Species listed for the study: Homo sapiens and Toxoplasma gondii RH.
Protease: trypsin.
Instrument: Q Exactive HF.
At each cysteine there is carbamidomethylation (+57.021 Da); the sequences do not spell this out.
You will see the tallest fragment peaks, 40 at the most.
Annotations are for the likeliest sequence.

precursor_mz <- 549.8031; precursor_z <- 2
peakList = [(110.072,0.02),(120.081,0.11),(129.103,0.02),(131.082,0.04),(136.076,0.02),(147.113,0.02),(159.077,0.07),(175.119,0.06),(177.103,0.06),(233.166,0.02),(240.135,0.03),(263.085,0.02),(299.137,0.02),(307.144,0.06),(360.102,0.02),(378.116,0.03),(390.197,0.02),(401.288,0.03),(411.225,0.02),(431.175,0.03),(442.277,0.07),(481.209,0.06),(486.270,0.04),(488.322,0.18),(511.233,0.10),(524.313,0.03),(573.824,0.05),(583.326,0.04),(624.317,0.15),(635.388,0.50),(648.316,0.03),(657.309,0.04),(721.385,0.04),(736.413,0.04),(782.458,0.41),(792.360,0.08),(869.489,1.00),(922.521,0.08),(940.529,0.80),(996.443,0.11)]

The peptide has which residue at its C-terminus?
Arginine (R).

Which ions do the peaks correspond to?
- y1, 175.119
- y3, 401.288
- y4, 488.322
- y5, 635.388
- y6, 782.458
- y7, 869.489
- y8, 940.529
- b2, 159.077
- y8-H2O, 922.521
- b4-H2O, 299.137
- a2, 131.082
- immonium F, 120.081

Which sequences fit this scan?
SAASFFSLLR - 99%